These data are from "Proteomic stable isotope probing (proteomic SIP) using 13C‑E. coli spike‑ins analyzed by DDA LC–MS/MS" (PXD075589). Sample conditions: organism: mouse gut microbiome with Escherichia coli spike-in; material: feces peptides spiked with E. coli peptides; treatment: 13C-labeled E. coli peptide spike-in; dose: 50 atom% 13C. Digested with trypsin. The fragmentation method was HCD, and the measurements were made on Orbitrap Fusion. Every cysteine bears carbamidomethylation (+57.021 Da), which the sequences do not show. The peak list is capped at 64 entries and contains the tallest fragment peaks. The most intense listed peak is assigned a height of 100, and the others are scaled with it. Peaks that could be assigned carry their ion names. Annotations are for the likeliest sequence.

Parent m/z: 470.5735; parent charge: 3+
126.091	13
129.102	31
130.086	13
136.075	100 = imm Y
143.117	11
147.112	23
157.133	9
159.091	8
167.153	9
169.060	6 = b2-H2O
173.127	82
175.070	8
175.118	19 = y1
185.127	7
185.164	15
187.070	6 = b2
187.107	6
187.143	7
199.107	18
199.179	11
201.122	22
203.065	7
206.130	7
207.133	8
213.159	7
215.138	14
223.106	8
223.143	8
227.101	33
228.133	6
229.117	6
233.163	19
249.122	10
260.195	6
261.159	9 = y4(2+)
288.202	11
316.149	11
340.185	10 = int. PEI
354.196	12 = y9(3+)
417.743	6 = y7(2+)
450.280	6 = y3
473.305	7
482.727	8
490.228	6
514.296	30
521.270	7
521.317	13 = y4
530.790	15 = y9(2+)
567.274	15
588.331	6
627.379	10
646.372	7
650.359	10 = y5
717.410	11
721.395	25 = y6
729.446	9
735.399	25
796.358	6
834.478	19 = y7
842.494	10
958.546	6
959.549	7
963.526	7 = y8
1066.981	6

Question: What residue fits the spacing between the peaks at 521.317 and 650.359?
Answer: It works out to 129.042, which fits glutamate (E) (residue mass 129.043).

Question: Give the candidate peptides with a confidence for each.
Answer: EGYPEIAEAFKR
ID confidence: 99%